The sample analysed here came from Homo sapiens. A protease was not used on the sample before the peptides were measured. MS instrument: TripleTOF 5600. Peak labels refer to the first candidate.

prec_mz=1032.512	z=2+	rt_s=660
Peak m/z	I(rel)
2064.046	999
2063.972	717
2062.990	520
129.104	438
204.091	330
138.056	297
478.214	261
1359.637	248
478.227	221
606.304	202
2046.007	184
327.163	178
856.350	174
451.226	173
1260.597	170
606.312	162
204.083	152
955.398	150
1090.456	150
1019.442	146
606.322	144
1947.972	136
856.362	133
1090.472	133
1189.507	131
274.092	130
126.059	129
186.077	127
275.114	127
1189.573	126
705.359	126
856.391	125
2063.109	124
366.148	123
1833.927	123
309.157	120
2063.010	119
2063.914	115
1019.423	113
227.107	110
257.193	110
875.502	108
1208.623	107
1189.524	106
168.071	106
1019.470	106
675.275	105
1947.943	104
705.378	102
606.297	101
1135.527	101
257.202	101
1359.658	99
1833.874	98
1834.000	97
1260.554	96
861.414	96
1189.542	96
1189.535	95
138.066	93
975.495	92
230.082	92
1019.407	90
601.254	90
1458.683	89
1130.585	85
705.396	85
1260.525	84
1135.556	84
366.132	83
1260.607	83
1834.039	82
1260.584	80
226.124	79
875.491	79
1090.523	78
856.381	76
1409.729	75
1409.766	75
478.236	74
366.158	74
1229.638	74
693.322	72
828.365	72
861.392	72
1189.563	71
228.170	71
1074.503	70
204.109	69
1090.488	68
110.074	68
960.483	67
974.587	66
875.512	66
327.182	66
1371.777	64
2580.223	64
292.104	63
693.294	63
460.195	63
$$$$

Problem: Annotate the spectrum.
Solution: 478.214 -> y_4+, 606.312 -> y_5+ +K, 705.378 -> y_6+ +V, 875.491 -> y_8+ +AV, 230.082 -> b_2+ +DN, 693.294 -> b_6+, 856.362 -> b_7+ +Y, 1019.423 -> b_8+ +Y, 1090.456 -> b_9+ +A, 1189.524 -> b_10+ +V, 1260.554 -> b_11+ +A, 1359.637 -> b_12+ +V, 1458.683 -> b_13+ +V, 460.195 -> y_4-H2O+, 675.275 -> b_6-H2O+, 828.365 -> a_7+, 110.074 -> H immonium

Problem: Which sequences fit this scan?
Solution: DNPQTHYYAVAVVKKDTD
Confidence: high

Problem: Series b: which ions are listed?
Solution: b2, b6, b7, b8, b9, b10, b11, b12 and b13.

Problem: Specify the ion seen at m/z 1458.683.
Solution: It is b_13+ at m/z 1458.683: the first 13 residues (DNPQTHYYAVAVV), charge 1+.